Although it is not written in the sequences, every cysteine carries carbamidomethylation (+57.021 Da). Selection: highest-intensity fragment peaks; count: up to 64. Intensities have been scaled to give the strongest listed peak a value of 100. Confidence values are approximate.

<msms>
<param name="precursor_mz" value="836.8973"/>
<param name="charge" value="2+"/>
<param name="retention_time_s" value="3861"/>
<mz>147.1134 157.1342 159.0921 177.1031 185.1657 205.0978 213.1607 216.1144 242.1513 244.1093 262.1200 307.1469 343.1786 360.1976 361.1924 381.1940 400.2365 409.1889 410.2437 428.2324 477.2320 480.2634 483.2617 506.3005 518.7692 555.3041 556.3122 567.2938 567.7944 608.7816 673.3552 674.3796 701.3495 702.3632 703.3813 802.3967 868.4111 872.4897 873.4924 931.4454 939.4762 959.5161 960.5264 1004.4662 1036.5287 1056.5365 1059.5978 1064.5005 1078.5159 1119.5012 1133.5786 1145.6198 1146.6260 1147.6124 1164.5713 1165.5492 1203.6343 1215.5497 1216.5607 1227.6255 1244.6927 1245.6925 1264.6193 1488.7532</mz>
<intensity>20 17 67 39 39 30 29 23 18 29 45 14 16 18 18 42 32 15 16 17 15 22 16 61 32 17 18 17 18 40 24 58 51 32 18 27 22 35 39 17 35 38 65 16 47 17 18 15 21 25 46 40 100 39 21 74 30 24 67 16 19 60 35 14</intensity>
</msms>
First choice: GFGFVSFETPEEAQK (0.99)
Chemical formula: C77H109N17O25
Backbone bonds with an ion: 9 of 14
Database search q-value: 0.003
Precursor neutral mass: 1671.780 Da
Residues whose order the peaks leave open: G1-F2, P10-Q14
Peak identities:
147.1134  y(1)
177.1031  a(2)
205.0978  b(2)
244.1093  b(3)-H2O
262.1200  b(3)
381.1940  a(4)
409.1889  b(4)
701.3495  y(6)
802.3967  y(7)
931.4454  y(8)
1078.5159  y(9)
1165.5492  y(10)
1264.6193  y(11)

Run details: Recorded for this sample: organism: Diploria labyrinthiformis; material: coral nubbin (tissue with skeleton). Proteins were cut into peptides with trypsin. Spectra from Orbitrap Fusion Lumos.